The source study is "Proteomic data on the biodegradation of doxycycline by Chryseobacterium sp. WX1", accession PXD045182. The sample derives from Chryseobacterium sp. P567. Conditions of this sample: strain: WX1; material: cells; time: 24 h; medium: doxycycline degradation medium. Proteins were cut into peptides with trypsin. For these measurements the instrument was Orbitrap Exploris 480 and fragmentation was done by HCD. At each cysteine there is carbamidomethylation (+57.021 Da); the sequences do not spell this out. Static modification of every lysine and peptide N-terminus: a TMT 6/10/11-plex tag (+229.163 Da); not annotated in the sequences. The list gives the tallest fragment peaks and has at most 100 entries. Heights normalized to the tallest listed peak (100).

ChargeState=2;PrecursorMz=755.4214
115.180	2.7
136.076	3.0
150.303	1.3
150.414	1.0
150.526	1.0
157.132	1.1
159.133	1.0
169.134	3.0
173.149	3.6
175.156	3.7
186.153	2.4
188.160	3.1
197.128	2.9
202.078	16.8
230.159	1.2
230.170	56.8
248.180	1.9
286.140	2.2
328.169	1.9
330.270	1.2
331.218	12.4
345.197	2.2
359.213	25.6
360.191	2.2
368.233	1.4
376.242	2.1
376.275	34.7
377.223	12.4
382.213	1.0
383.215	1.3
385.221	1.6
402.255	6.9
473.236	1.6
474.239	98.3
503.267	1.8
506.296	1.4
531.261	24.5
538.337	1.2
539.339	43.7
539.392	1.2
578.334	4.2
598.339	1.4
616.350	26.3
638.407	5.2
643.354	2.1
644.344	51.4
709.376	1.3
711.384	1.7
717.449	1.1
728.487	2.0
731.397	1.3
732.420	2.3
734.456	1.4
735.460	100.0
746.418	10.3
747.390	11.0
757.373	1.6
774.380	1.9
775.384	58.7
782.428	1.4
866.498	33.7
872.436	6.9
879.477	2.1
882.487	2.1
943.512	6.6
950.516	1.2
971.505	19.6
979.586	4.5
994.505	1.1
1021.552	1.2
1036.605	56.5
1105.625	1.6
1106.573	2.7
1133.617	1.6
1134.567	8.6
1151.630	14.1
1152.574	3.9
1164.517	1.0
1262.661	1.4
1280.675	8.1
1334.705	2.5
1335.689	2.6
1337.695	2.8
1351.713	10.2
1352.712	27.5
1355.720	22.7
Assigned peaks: 376.275 y1 +K, 539.339 y2 +Y, 638.407 y3 +V, 735.460 y4 +P, 368.233 y4²⁺, 866.498 y5 +M, 979.586 y6 +I, 1036.605 y7 +G, 1151.630 y8 +N(+0.98), 359.213 b1 +E, 474.239 b2 +N(+0.98), 531.261 b3 +G, 644.344 b4 +I, 775.384 b5 +M, 872.436 b6 +P, 971.505 b7 +V, 1134.567 b8 +Y, 717.449 y4-H2O, 757.373 b5-H2O, 331.218 a1, 503.267 a3, 616.350 a4, 747.390 a5, 943.512 a7, 1106.573 a8, 746.418 p-H2O²⁺, 169.134 int PV-CO, 197.128 int PV, 286.140 int N(+0.98)GI, 328.169 int MPV, 360.191 int PVY, 136.076 Y immonium, 230.170 tag ion
Proposed peptide: EN(+0.98)GIMPVYK (0.99)
Precursor error: -2.1 ppm | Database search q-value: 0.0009 | Protein: Carbamoyl phosphate synthase large chain (carB, A0A411DKQ7) | Position in protein: 513-521 | Order taken from the database: none